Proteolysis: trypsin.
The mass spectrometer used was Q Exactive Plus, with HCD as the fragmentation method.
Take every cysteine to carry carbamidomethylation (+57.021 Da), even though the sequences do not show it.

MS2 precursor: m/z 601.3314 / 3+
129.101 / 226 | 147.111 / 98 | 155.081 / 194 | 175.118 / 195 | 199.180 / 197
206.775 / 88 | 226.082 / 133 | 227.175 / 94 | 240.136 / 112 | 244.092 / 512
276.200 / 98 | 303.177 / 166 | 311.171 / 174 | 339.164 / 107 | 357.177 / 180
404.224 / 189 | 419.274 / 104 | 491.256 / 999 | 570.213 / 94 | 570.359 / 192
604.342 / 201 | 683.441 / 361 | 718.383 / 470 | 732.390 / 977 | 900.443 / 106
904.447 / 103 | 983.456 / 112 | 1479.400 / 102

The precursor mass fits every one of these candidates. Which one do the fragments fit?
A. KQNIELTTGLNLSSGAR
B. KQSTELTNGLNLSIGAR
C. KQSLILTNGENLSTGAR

C, KQSLILTNGENLSTGAR.

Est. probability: 99%
Labelled peaks:
m/z 175.118: y1
m/z 199.180: LI-CO internal
m/z 226.082: EN-H2O internal
m/z 227.175: LI internal
m/z 240.136: b2-NH3
m/z 244.092: EN internal
m/z 303.177: y3
m/z 339.164: ENL-H2O internal
m/z 357.177: ENL internal
m/z 404.224: y4
m/z 491.256: y5
m/z 570.359: b5
m/z 604.342: y6
m/z 683.441: b6
m/z 718.383: y7
m/z 904.447: y9